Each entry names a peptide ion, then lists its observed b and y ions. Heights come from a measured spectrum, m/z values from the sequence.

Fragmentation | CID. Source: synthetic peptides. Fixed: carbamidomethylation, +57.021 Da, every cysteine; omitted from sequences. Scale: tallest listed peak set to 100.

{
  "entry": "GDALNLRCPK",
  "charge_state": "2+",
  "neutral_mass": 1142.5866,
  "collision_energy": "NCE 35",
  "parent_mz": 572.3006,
  "masses": [486.276, 787.424, 900.436, 244.093, 450.721, 560.297, 673.381, 394.216, 740.405, 404.196, 543.790],
  "heights": [100, 9, 7, 5, 5, 4, 4, 3, 3, 2, 2],
  "ann": ["y8 2+", "y6", "b8", "b3", "b8 2+", "y4", "y5", "y6 2+", "b7", "y3", "y9 2+"]
}

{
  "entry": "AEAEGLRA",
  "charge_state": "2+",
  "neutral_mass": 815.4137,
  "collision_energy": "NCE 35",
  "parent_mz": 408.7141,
  "masses": [616.341, 201.087, 364.190, 416.262, 545.304, 401.167, 272.124, 246.156, 308.674, 373.196, 571.272, 359.240, 458.188, 727.373],
  "heights": [100, 54, 26, 25, 21, 15, 12, 9, 6, 5, 5, 4, 2, 1],
  "ann": ["y6", "b2", "b7 2+", "y4", "y5", "b4", "b3", "y2", "y6 2+", "y7 2+", "b6", "y3", "b5", "b7"]
}

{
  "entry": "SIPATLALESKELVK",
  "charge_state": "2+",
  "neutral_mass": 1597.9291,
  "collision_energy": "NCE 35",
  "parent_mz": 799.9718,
  "masses": [699.914, 1016.599, 767.466, 945.562, 616.403, 703.435, 832.477, 1398.820, 488.308, 1129.683, 1452.831, 565.345, 1230.730, 1240.678, 1353.762, 359.265, 756.456, 1111.636],
  "heights": [100, 8, 7, 6, 4, 4, 4, 4, 3, 3, 3, 2, 2, 2, 2, 1, 1, 1],
  "ann": ["y13 2+", "y9", "b8", "y8", "y5", "y6", "y7", "y13", "y4", "y10", "b14", "y10 2+", "y11", "b12", "b13", "y3", "y14 2+", "b11"]
}

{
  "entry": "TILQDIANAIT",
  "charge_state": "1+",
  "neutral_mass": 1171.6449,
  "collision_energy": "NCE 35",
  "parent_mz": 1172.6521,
  "masses": [1053.594, 940.510, 869.473, 755.430, 684.393, 1071.604, 958.520, 571.309, 845.436],
  "heights": [100, 48, 14, 5, 4, 4, 3, 2, 2],
  "ann": ["b10", "b9", "b8", "b7", "b6", "y10", "y9", "b5", "y8"]
}

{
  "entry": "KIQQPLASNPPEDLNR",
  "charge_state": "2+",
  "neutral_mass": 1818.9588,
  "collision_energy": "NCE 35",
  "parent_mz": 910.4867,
  "masses": [840.421, 1322.670, 846.439, 866.509, 980.552, 1041.496, 1112.533, 1418.727, 954.464, 743.368, 402.246, 779.477, 1225.617, 1450.729, 517.273, 708.440, 823.431, 498.303, 595.356, 661.839, 1303.700, 370.245, 521.252, 646.315, 652.354, 766.409, 789.897, 1077.605, 1645.854, 490.780, 709.867, 1531.812, 1578.787, 1691.871, 1174.658],
  "heights": [100, 95, 78, 38, 35, 32, 23, 22, 17, 16, 14, 14, 9, 9, 6, 6, 6, 5, 5, 5, 5, 4, 4, 4, 4, 4, 4, 4, 4, 3, 3, 3, 3, 3, 1],
  "ann": ["y7", "y12", "y15 2+", "b8", "b9", "y9", "y10", "b13", "y8", "y6", "y3", "b7", "y11", "y13", "y4", "b6", "b15 2+", "b4", "b5", "y12 2+", "b12", "b3", "y9 2+", "y5", "b12 2+", "b14 2+", "y14 2+", "b10", "b15", "b9 2+", "b13 2+", "b14", "y14", "y15", "b11"]
}

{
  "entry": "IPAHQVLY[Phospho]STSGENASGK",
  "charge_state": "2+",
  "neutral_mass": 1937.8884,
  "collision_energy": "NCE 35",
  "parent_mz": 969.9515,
  "masses": [1293.536, 937.422, 913.409, 829.365, 1392.604, 1180.452, 646.367, 864.883, 1002.481, 749.342, 1463.657, 759.451, 850.390, 547.299, 662.310, 476.246, 896.899, 760.835, 824.872, 1648.737, 789.353, 1089.513, 1277.593, 1190.561, 605.289, 732.332, 1577.700, 291.166, 647.272, 419.240, 696.806, 1334.614, 1728.759, 868.388, 1520.663, 1657.722, 545.260, 590.730, 667.811, 1735.769, 362.203, 469.215, 425.699, 1825.812],
  "heights": [100, 98, 90, 89, 68, 59, 56, 50, 40, 39, 38, 36, 33, 32, 30, 28, 28, 20, 20, 20, 18, 18, 17, 16, 15, 15, 14, 13, 13, 11, 10, 9, 9, 8, 7, 7, 4, 4, 4, 4, 3, 3, 2, 1],
  "ann": ["y12", "y10", "y17 2+", "y15 2+", "y13", "y11", "b6", "y16 2+", "b8", "y8", "b13", "b7", "y9", "b5", "y7", "y5", "b17 2+", "y14 2+", "b15 2+", "b15", "b14 2+", "b9", "b11", "b10", "y6", "b13 2+", "b14", "y3", "y12 2+", "b4", "y13 2+", "b12", "y16", "b16 2+", "y14", "y15", "b9 2+", "y11 2+", "b12 2+", "b16", "y4", "y10 2+", "y9 2+", "y17"]
}

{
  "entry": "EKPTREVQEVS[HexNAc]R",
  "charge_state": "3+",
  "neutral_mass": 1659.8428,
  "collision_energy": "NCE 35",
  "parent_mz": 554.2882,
  "masses": [702.360, 693.341, 564.299, 821.400, 465.230, 484.762, 603.310, 653.833],
  "heights": [100, 6, 3, 3, 2, 1, 1, 1],
  "ann": ["y10 2+", "y4", "y3", "y5", "y2", "b8 2+", "y8 2+", "y9 2+"]
}

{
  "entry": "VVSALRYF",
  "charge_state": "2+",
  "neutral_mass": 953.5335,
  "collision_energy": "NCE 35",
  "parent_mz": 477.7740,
  "masses": [395.235, 756.404, 789.462, 166.086, 199.144, 598.335, 329.150, 470.297, 378.706, 485.251, 626.398, 669.372, 357.213, 286.176, 428.240],
  "heights": [100, 70, 45, 27, 21, 9, 7, 7, 4, 4, 4, 4, 3, 2, 2],
  "ann": ["b7 2+", "y6", "b7", "y1", "b2", "y4", "y2", "b5", "y6 2+", "y3", "b6", "y5", "b4", "b3", "y7 2+"]
}

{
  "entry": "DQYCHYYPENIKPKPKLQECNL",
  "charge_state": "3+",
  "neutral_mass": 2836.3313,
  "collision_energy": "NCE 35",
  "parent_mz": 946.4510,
  "masses": [1226.656, 1030.372, 904.456, 1136.083, 986.022, 1067.554, 1031.496, 1216.099, 1001.508, 867.309, 1483.595, 791.443, 1297.630, 1152.068, 685.759, 742.301, 1127.425, 1370.511, 704.246, 1256.468, 613.832, 677.879, 918.922, 1354.751, 1088.038, 1611.690, 407.156, 565.305, 734.421, 776.361, 855.964, 406.175, 663.277, 806.348, 1129.603, 1296.604, 564.216, 567.187, 628.737, 854.875, 967.449, 1353.626, 1467.835, 515.690, 535.218],
  "heights": [100, 61, 57, 44, 43, 43, 39, 32, 31, 30, 28, 17, 17, 16, 14, 14, 14, 14, 12, 12, 10, 10, 10, 10, 8, 7, 5, 5, 5, 5, 5, 3, 3, 3, 3, 3, 2, 2, 2, 2, 2, 2, 2, 1, 1],
  "ann": ["y10", "b7", "y7", "y18 2+", "y16 2+", "y17 2+", "b16 2+", "y19 2+", "y8", "b6", "b11", "y13 2+", "y20 2+", "b18 2+", "b10 2+", "b11 2+", "b8", "b10", "b5", "b9", "y10 2+", "y11 2+", "b14 2+", "y11", "b17 2+", "b12", "b3", "y9 2+", "y12 2+", "y6", "y14 2+", "y3", "y5", "b12 2+", "y9", "b20 2+", "b8 2+", "b4", "b9 2+", "b13 2+", "b15 2+", "b21 2+", "y12", "b7 2+", "y4"]
}

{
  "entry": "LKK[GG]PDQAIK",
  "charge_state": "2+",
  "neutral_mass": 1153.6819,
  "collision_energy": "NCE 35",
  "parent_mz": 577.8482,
  "masses": [671.372, 484.324, 913.510, 459.293, 521.306, 696.404, 457.259, 1008.584, 504.795, 242.186, 895.500, 448.253, 260.197, 336.190, 824.462, 331.234],
  "heights": [100, 57, 54, 38, 30, 25, 22, 22, 16, 14, 12, 10, 5, 5, 4, 3],
  "ann": ["y6", "b3", "y7", "y4", "y8 2+", "b5", "y7 2+", "b8", "b8 2+", "b2", "b7", "b7 2+", "y2", "y6 2+", "b6", "y3"]
}